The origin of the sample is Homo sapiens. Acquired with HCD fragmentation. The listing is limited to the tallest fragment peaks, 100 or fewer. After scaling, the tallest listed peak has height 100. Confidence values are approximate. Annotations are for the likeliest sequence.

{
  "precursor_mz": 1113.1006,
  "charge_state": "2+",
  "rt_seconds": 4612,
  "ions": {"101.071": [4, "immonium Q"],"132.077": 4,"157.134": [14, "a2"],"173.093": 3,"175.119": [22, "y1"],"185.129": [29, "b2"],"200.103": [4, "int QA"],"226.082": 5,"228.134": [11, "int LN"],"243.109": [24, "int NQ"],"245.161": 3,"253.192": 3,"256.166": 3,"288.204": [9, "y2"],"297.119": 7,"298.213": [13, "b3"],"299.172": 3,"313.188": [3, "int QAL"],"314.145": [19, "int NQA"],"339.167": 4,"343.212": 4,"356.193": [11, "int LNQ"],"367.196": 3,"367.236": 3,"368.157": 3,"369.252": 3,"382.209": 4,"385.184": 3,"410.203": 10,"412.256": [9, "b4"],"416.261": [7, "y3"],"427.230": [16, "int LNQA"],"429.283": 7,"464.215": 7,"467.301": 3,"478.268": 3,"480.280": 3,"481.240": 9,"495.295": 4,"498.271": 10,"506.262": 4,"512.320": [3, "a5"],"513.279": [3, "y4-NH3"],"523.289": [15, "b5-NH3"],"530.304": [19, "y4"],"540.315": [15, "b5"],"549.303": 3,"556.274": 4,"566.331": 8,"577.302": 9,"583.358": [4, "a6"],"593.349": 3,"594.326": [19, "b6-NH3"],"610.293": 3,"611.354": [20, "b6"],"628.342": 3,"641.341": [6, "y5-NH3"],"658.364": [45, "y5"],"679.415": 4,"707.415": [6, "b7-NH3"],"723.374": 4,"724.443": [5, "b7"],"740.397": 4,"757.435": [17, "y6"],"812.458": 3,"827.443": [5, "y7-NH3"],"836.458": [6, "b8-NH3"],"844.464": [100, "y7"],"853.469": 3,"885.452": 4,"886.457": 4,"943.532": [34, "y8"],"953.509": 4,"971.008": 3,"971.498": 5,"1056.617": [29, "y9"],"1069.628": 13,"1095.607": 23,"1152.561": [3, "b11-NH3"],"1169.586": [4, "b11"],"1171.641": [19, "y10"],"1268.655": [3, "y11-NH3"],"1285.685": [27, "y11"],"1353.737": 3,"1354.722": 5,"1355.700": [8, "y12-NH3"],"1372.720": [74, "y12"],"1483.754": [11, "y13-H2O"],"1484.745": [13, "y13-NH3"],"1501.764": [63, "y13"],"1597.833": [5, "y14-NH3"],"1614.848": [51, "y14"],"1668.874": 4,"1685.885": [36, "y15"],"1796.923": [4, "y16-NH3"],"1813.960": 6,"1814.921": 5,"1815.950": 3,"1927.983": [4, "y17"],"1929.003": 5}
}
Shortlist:
1. ALLNQALESNDLVSVQNQLR (99%)
Elemental formula: C94H161N29O33; Calculated mass: 2224.1812 Da; Mass error: +2.5 ppm; Bond coverage: 18 of 19; Organism: Homo sapiens